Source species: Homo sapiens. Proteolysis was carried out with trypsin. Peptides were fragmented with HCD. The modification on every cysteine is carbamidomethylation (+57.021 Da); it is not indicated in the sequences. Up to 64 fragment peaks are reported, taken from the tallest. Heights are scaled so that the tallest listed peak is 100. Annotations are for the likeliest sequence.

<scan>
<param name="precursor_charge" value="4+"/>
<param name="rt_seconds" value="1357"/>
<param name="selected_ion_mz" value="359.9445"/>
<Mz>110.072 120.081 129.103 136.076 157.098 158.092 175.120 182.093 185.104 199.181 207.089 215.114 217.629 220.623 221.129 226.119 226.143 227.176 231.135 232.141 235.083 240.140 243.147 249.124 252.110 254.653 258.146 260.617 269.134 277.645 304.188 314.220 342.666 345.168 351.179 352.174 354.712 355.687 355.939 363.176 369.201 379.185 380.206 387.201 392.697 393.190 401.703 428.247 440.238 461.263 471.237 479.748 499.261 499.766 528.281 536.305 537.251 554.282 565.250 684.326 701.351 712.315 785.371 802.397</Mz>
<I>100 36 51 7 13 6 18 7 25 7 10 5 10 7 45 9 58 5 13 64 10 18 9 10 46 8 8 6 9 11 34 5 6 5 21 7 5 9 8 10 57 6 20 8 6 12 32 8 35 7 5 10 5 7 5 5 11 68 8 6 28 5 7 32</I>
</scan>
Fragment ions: 175.120 (y(1) +R), 232.141 (y(2) +G), 369.201 (y(3) +H), 185.104 (y(3)++), 440.238 (y(4) +A), 220.623 (y(4)++), 554.282 (y(5) +N), 277.645 (y(5)++), 701.351 (y(6) +F), 351.179 (y(6)++), 802.397 (y(7) +T), 401.703 (y(7)++), 479.748 (y(9)++ +GV), 252.110 (b(2) +HN), 380.206 (b(3) +K), 240.140 (b(4)++ +V), 499.261 (b(9)++), 158.092 (y(1)-NH3), 215.114 (y(2)-NH3), 352.174 (y(3)-NH3), 537.251 (y(5)-NH3), 269.134 (y(5)-NH3++), 684.326 (y(6)-NH3), 342.666 (y(6)-NH3++), 785.371 (y(7)-NH3), 392.697 (y(7)-H2O++), 393.190 (y(7)-NH3++), 471.237 (y(9)-NH3++), 235.083 (b(2)-NH3), 363.176 (b(3)-NH3), 182.093 (b(3)-NH3++), 461.263 (b(4)-H2O), 231.135 (b(4)-H2O++), 355.687 (parent-NH3++++), 129.103 (int(VG-CO)), 157.098 (int(VG)), 221.129 (int(TF-CO)), 243.147 (int(NK)), 249.124 (int(TF)), 258.146 (int(GVT)), 110.072 (H immonium), 120.081 (F immonium), 355.939 (parent-NH3++++ isotope)
Assignment: HNKVGVTFNAHGR
How sure: confident, 99%
Close rivals: nothing close
PTMs: none | Error: +3.9 ppm | Matched intensity: 81% | From protein: Serine/threonine-protein phosphatase with EF-hands 1 (PPEF1, O14829) | Residues: 325-337 | Precursor neutral mass: 1435.749 Da | Order taken from the database: H1-N2, G5-V6